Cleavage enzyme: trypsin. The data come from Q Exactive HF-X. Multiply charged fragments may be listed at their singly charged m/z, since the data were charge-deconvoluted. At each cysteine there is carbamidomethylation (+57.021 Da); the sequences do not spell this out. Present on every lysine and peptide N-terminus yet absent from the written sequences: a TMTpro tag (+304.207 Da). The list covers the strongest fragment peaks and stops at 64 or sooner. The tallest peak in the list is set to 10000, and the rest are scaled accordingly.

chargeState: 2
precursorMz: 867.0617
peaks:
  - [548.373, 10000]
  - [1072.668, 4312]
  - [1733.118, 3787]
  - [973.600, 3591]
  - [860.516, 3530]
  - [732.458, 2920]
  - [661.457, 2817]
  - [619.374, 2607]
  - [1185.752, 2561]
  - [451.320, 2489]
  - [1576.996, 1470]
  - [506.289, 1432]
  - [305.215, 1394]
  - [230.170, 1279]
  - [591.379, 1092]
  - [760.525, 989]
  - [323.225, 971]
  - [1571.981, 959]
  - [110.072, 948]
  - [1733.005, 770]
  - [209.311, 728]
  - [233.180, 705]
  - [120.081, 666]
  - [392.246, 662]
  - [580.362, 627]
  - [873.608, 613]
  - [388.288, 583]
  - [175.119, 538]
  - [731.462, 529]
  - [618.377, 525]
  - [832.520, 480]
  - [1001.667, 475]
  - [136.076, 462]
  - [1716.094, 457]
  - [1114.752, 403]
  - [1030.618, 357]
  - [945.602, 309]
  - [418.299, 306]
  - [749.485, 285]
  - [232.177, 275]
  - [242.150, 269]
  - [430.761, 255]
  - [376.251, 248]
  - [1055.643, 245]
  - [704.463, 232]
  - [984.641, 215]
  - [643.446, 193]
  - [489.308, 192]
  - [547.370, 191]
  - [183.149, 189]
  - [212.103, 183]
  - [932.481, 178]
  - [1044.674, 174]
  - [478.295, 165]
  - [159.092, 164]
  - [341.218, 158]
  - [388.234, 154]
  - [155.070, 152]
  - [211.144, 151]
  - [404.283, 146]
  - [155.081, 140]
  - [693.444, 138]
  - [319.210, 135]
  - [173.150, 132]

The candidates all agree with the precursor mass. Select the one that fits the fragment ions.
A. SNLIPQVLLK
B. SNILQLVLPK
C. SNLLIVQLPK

B, namely SNILQLVLPK. Matched fragment ions of the b and y series: 7 for A, 15 for B and 11 for C.

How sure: 0.99
Marked peaks:
183.15: int(LP-CO)
211.14: int(LP)
242.15: int(LQ)
305.22: cleaved tag
341.22: int(NIL)
392.25: b1
451.32: y1
478.30: a2
506.29: b2
548.37: y2
591.38: a3
619.37: b3
643.45: y3-H2O
661.46: y3
704.46: a4
732.46: b4
760.53: y4
832.52: a5
860.52: b5
873.61: y5
945.60: a6
973.60: b6
984.64: y6-NH3
1001.67: y6
1044.67: a7
1055.64: b7-NH3
1072.67: b7
1114.75: y7
1185.75: b8
1733.12: prec